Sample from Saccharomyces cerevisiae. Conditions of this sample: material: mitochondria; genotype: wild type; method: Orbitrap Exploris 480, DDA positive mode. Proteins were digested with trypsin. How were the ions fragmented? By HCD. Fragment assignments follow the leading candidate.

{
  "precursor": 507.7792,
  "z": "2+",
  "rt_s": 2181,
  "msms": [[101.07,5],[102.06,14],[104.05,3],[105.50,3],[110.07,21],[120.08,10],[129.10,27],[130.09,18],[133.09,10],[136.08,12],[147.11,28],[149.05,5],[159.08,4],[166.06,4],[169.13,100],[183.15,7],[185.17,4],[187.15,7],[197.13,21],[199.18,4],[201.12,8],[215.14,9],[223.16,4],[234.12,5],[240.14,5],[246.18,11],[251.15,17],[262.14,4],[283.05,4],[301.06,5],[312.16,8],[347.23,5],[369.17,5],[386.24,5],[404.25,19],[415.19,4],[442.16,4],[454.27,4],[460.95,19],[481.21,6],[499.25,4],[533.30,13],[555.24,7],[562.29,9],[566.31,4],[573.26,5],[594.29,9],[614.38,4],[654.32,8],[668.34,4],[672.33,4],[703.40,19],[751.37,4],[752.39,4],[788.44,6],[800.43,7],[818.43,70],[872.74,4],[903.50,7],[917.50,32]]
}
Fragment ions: y1 at 147.11 | y2 at 246.18 | y3 at 347.23 | y4 at 404.25 | y5 at 533.30 | y7 at 703.40 | y8 at 818.43 | y9 at 917.50 | b2 at 197.13 | b3 at 312.16 | b4 at 369.17 | b7 at 668.34 | y1-H2O at 129.10 | y1-NH3 at 130.09 | y4-H2O at 386.24 | y8-H2O at 800.43 | b8-H2O at 751.37 | a2 at 169.13 | int(GT) at 159.08 | int(TV) at 201.12 | E immonium at 102.06
ID: PVDGLEGTVK [99%]
Modified residues: none
Elemental formula: C44H75N11O16
Theoretical neutral mass: 1013.5393 Da
Precursor error: +4.5 ppm
Matched intensity: 62%
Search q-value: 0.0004
Species: Saccharomyces cerevisiae
Cleavage: one end was not made by the enzyme
Residues the ladder does not order: none